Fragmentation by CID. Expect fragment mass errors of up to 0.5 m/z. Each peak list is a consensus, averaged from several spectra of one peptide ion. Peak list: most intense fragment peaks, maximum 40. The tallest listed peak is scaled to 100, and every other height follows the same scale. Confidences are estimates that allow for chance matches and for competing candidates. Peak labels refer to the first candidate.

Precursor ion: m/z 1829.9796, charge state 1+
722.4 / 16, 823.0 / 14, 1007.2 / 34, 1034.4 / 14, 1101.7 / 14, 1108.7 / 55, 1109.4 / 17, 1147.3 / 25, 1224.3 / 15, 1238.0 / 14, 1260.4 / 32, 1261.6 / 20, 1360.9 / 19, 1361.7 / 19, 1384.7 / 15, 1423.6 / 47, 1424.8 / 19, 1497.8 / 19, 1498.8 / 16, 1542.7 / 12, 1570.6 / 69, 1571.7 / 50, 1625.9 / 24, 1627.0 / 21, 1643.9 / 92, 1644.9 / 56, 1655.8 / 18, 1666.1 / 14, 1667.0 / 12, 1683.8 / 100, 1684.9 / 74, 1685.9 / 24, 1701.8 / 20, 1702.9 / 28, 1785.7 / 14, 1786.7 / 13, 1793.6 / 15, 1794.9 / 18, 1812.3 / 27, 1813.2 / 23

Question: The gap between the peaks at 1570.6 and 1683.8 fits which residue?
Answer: The interval measures 113.2 and matches leucine or isoleucine (L/I), residue mass 113.1.

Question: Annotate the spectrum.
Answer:
ion	m/z
b7+	722.4
y8+	1007.2
b10+	1034.4
y9+	1108.7
b11+	1147.3
b12+	1260.4
b12+ isotope	1261.6
b13+	1423.6
a14+	1542.7
b14+	1570.6
b14+ isotope	1571.7
y14-H2O+	1625.9
y14-H2O+ isotope	1627.0
y14+	1643.9
y14+ isotope	1644.9
a15+	1655.8
b15+	1683.8
b15+ isotope	1684.9

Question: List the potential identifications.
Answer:
* ADAVLHDTPNILYFIK - very high